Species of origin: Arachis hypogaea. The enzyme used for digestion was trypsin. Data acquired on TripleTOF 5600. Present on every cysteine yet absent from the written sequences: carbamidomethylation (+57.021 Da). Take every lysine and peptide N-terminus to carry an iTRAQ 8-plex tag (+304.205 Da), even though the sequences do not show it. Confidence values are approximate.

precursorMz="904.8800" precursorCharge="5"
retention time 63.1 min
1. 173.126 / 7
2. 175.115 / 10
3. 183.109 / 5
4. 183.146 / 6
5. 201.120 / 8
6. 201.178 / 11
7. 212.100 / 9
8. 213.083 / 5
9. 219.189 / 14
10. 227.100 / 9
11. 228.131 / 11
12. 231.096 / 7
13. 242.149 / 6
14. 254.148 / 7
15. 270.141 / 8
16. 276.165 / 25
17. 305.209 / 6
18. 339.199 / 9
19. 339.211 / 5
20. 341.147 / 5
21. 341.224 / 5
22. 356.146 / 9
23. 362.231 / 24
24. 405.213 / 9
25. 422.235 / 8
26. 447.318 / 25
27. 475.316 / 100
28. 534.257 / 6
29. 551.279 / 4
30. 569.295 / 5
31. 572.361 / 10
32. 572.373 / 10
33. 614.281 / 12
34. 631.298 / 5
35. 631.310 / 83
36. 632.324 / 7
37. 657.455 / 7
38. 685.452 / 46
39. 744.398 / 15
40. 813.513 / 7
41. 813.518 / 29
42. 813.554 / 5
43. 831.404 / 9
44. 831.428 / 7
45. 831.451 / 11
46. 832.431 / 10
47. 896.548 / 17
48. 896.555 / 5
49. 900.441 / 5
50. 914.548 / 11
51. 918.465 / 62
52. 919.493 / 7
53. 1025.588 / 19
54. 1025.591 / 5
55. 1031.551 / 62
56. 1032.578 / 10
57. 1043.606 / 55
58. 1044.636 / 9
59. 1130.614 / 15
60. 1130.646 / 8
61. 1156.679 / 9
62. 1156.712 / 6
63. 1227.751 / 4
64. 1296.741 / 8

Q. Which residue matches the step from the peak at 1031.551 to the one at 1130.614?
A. Observed difference: 99.063. Matching residue: valine (V). Residue mass: 99.068.

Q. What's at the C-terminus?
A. R (arginine).

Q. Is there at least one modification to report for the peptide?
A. The answer is no.

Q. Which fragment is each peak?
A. y1 = 175.115 | y2 = 276.165 | y3 = 405.213 | y4 = 534.257 | y5 = 631.310 | y6 = 744.398 | y7 = 831.428 | y8 = 918.465 | y9 = 1031.551 | y10 = 1130.614 | b1 = 362.231 | b2 = 475.316 | b3 = 572.373 | b4 = 685.452 | b5 = 813.513 | b6 = 914.548 | b7 = 1043.606 | b8 = 1156.679 | y5-17 = 614.281 | y8-18 = 900.441 | b6-18 = 896.548 | b7-18 = 1025.591 | b10-18 = 1296.741 | a2 = 447.318 | internal TE = 231.096 | internal IQ = 242.149 | internal PEE = 356.146 | internal PIQTE = 569.295

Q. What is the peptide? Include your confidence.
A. GLPIQTEIASLQSSLEDTDKDSILNLVLSSLPEETR
Probability correct: 99%

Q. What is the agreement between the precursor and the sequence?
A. The deviation from the calculated m/z of 904.8947 is -16.2 ppm.

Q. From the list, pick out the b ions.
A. b1, b2, b3, b4, b5, b6, b7 and b8.